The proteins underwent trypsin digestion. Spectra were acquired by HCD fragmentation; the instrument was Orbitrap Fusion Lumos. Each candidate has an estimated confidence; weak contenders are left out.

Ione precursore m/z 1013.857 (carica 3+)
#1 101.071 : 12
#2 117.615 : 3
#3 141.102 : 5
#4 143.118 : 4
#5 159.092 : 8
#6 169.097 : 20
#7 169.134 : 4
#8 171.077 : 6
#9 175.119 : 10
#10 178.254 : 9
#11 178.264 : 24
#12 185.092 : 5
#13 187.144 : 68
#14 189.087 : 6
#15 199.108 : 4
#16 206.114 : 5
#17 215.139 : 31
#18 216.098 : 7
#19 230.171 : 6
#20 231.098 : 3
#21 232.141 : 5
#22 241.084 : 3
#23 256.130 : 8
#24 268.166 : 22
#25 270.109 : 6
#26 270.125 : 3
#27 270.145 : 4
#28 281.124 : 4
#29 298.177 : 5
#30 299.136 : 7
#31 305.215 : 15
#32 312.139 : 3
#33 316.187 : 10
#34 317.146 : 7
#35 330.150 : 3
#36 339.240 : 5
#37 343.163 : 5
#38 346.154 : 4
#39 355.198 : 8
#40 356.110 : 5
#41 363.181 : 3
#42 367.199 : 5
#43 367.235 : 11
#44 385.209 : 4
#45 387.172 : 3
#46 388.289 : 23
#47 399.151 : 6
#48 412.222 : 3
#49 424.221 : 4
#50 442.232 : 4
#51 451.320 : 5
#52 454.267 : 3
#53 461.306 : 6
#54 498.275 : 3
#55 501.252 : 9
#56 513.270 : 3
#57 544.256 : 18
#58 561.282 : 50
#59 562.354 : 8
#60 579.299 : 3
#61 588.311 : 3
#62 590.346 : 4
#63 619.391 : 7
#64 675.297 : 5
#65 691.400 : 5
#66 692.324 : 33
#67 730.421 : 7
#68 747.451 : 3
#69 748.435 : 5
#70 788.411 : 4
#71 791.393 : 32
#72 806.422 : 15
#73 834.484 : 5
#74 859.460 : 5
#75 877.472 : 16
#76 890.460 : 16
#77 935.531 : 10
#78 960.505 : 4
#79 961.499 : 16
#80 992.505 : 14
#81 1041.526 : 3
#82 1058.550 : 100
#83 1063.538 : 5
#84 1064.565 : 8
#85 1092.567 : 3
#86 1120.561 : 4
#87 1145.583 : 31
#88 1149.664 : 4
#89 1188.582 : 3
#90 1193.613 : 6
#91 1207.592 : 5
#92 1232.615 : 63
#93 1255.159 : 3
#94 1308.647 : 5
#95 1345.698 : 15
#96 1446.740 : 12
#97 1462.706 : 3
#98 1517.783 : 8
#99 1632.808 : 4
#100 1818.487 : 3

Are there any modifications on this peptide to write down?
Yes, namely a TMTpro tag on K7.

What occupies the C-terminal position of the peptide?
Arginine (R).

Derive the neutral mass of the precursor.
Subtract 1.00728 from the m/z and multiply the result by 3: 3038.549 Da.

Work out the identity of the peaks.
175.119: y1, 232.141: y2, 363.181: y3, 561.282: y5, 692.324: y6, 791.393: y7, 890.460: y8, 961.499: y9, 1058.550: y10, 1145.583: y11, 1232.615: y12, 1345.698: y13, 1446.740: y14, 1517.783: y15, 1632.808: y16, 215.139: b2, 316.187: b3, 1149.664: b7, 346.154: y3-NH3, 544.256: y5-NH3, 675.297: y6-NH3, 1041.526: y10-NH3, 298.177: b3-H2O, 385.209: b4-H2O, 513.270: b5-H2O, 187.144: a2, 141.102: internal PA-CO, 169.097: internal PA, 171.077: internal TS-H2O, 185.092: internal SP, 189.087: internal TS, 199.108: internal PT, 216.098: internal SQ, 256.130: internal SPA, 268.166: internal PAV, 299.136: internal TSQ-H2O, 312.139: internal MPT-H2O, 317.146: internal TSQ, 330.150: internal MPT, 343.163: internal SSPA, 355.198: internal SPAV, 367.235: internal PAVV, 387.172: internal PTMG, 498.275: internal PAVVM, 562.354: internal K[TMTpro]E, 619.391: internal WK[TMTpro], 691.400: internal K[TMTpro]EE, 730.421: internal WK[TMTpro]E-H2O, 747.451: internal QWK[TMTpro], 748.435: internal WK[TMTpro]E, 806.422: internal K[TMTpro]EED, 834.484: internal SQWK[TMTpro], 877.472: internal WK[TMTpro]EE, 101.071: Q immonium, 159.092: W immonium, 305.215: tag ion

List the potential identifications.
TITSQWK[TMTpro]EEDATLSSPAVVMPTMGR
Confidence: confident, 99%

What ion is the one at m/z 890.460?
It is y8 at m/z 890.460: the last 8 residues (VVMPTMGR), charge 1+.